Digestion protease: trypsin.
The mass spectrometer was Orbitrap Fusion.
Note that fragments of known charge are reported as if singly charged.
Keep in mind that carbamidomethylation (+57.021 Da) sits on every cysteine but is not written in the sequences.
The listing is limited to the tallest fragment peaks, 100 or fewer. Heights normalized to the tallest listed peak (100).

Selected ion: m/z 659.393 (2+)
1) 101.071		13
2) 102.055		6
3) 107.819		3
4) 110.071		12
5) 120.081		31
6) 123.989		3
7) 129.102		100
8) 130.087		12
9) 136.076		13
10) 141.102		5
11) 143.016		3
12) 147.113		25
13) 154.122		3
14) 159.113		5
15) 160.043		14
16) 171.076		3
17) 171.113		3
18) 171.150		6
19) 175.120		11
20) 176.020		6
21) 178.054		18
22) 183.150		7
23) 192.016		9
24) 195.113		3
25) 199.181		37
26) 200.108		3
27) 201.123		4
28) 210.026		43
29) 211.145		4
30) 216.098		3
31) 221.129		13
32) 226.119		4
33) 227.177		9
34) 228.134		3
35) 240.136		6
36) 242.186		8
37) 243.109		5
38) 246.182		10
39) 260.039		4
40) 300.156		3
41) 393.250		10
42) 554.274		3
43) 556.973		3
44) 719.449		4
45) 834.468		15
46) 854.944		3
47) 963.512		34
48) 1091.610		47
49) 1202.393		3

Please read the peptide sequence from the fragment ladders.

The 2+ precursor at m/z 659.393 corresponds to a neutral mass of 1316.771 Da.

y ions, from the C-terminus, starting at water plus a proton (19.018):
y1 147.113: +128.095 = K
y2 246.182: +99.069 = V
y3 393.250: +147.068 = F
y(n) 719.449: +326.199 = residues not identified by this step
y(n) 834.468: +115.019 = D
y(n) 963.512: +129.044 = E
y(n) 1091.610: +128.098 = K
Subtract the last y ion from the whole peptide (MH+): 226.17 = maybe L/I + L/I

These singly charged ions give only part of the sequence: (226.17 Da)KED(326.199 Da)FVK.

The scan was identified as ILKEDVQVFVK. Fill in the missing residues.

The gap of 226.17 is IL, calculated 226.168.
The gap of 326.199 is VQV, calculated 326.195.
The whole peptide comes to 1316.770 Da, against 1316.771 measured.

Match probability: 99%
Fragment annotation: y1 at 147.113, y2 at 246.182, y3 at 393.250, y6 at 719.449, y7 at 834.468, y8 at 963.512, y9 at 1091.610, b2 at 227.177, y1-H2O at 129.102, y1-NH3 at 130.087, a2 at 199.181, immonium Q at 101.071, immonium E at 102.055, immonium F at 120.081